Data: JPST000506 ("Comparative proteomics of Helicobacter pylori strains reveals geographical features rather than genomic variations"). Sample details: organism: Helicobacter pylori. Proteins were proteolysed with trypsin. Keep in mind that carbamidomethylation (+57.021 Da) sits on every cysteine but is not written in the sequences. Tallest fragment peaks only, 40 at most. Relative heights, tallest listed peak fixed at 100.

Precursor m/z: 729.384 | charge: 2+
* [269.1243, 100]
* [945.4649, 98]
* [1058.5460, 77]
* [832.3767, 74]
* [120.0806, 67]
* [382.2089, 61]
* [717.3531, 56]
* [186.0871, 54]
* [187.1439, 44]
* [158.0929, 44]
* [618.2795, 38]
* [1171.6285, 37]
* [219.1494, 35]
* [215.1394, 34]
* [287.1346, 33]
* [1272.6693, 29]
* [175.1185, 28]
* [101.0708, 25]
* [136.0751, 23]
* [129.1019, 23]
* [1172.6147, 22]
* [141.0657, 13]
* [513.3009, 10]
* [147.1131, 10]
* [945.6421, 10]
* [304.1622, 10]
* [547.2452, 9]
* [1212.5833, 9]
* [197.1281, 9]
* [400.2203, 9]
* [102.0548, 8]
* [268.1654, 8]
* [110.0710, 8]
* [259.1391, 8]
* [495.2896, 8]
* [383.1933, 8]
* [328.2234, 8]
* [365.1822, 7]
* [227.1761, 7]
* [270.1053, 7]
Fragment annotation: 102.0548 = imm. E, 158.0929 = a2+, 175.1185 = y1+, 186.0871 = b2+, 187.1439 = int. TL-CO, 197.1281 = int. TL-H2O, 215.1394 = int. TL, 227.1761 = int. LL, 259.1391 = a3+, 269.1243 = b3-H2O+, 270.1053 = b3-NH3+, 287.1346 = b3+, 304.1622 = y2+, 328.2234 = int. TLL, 382.2089 = b4-H2O+, 383.1933 = b4-NH3+, 400.2203 = b4+, 495.2896 = b5-H2O+, 513.3009 = b5+, 547.2452 = y4+, 618.2795 = y5+, 717.3531 = y6+, 832.3767 = y7+, 945.4649 = y8+, 1058.5460 = y9+, 1171.6285 = y10+, 1272.6693 = y11+
Peptide: NATLLIDVANEER (very strong, 99%)
Modified residues: none; Elemental formula: C61H104N18O23; Order not shown by the fragments: N1-A2, N10-E11